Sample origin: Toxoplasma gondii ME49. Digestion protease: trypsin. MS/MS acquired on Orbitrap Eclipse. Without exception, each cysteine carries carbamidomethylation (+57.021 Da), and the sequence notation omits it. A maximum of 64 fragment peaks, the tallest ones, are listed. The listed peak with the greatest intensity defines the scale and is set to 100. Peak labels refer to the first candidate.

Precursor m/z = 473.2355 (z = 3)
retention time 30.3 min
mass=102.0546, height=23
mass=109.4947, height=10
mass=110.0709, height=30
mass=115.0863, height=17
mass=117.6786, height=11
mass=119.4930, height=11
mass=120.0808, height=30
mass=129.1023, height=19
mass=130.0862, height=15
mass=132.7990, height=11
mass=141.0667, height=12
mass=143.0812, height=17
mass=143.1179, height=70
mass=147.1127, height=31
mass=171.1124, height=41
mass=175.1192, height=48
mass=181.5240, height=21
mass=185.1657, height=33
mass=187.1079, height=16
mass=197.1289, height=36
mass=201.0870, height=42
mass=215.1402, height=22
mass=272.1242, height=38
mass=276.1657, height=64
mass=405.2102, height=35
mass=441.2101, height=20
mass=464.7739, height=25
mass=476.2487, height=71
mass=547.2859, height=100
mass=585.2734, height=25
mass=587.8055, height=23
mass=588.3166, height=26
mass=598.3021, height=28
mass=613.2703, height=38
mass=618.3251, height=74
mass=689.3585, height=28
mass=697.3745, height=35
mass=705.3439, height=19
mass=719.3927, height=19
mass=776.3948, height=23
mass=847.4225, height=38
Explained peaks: 175.12 = y1 +R; 276.17 = y2 +T; 405.21 = y3 +E; 476.25 = y4 +A; 547.29 = y5 +A; 618.33 = y6 +A; 689.36 = y7 +A; 776.39 = y8 +S; 847.42 = y9 +A; 171.11 = b2 +AV; 143.12 = a2; 115.09 = internal-AA-CO; 143.08 = internal-AA; 201.09 = internal-AE; 272.12 = internal-AEA; 102.05 = Imm-E
Putative peptide: AVAEAEASAAAAETR
Posterior probability: 0.99
Elemental formula: C57H96N18O24
Calculated monoisotopic mass: 1416.6845 Da
Intensity explained: 56%
Source protein: Thioredoxin domain-containing protein (TGME49_258826, S8F409)
Location: 143-157
Precursor neutral mass: 1416.685 Da
Residues whose order the peaks leave open: A1-V2, A3-E6